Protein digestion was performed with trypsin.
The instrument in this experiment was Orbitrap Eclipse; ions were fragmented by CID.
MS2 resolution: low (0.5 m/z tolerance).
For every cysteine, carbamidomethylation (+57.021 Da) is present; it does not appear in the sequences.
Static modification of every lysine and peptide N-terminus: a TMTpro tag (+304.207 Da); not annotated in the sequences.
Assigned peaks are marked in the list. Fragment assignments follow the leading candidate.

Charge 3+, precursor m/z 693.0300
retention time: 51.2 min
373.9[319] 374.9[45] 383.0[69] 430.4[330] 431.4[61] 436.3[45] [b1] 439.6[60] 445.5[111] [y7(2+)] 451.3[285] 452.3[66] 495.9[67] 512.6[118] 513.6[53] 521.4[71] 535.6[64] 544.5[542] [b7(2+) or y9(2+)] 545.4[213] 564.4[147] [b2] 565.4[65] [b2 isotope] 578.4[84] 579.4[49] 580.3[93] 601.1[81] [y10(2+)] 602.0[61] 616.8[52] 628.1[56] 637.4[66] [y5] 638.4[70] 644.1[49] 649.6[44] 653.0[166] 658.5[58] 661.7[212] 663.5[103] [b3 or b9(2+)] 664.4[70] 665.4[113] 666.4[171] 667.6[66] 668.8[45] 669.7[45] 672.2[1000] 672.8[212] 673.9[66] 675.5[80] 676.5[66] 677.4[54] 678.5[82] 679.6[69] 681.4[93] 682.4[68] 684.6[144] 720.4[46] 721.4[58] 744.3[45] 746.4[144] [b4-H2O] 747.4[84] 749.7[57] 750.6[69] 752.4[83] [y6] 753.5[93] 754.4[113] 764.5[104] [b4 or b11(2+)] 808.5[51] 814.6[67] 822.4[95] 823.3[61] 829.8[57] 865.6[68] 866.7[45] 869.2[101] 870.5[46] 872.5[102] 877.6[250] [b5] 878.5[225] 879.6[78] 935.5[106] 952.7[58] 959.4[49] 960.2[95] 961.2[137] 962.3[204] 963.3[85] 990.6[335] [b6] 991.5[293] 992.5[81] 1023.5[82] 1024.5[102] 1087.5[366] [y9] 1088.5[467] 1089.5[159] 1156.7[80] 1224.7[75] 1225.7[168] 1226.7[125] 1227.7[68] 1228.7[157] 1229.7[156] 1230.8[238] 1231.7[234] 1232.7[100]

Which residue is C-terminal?
Residue: arginine (R).

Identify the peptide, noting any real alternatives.
MQVTLIPTHDSEVM(+15.99)R (prob. 99%)

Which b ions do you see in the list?
b1, b2, b5 and b6.

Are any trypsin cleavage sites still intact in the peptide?
It has none.